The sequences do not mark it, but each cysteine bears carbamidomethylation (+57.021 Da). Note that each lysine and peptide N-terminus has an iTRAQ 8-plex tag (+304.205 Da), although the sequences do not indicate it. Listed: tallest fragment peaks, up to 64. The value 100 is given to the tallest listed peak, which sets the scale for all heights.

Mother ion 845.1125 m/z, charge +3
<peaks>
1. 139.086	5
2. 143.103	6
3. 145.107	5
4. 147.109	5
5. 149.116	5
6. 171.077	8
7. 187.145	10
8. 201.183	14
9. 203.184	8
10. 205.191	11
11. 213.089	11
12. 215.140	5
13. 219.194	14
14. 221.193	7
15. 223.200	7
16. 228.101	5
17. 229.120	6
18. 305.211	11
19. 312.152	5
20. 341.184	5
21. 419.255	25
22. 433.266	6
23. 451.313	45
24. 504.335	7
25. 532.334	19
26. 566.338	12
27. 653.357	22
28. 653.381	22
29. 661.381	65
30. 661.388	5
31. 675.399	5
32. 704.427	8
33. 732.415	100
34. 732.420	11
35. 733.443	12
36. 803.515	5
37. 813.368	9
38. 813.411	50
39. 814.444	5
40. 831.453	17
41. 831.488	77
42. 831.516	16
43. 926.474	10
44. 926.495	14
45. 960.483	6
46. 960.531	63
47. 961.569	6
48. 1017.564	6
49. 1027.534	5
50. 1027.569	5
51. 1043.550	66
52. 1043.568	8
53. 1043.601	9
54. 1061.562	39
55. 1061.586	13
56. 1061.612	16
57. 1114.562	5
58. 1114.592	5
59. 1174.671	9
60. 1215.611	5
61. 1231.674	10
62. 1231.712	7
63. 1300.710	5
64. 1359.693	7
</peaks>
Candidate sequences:
  NLEAVETLGSTSTICSDK (0.99)
Modifications: only the fixed ones
Elemental formula: C92[13C]14H181N27[15N]2O39S
Calculated mass: 2532.3203 Da
Precursor error: -1.8 ppm
Bonds covered: 17 of 17
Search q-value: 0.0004
Matched peaks: 187.145: int(TL-CO), 215.140: int(TL), 229.120: int(VE), 305.211: cleaved tag, 419.255: b(1), 451.313: y(1), 504.335: a(2), 532.334: b(2), 566.338: y(2), 653.381: y(3), 661.381: b(3), 704.427: a(4), 732.420: b(4), 813.411: y(4), 831.488: b(5), 926.495: y(5), 960.531: b(6), 1027.534: y(6), 1043.568: b(7)-H2O, 1061.586: b(7), 1114.562: y(7), 1174.671: b(8), 1215.611: y(8), 1231.674: b(9), 1300.710: b(10)-H2O, 1359.693: y(10)

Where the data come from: The sample was obtained from Felis catus. Cats were orally infected with Toxoplasma gondii PRU cysts or given PBS, and six organs were harvested on day 7 post-infection. iTRAQ 8-plex proteomics compared infected and control cats in each organ. Sample conditions: time: 7 days post-infection. The protease used was trypsin. Which instrument? TripleTOF 5600.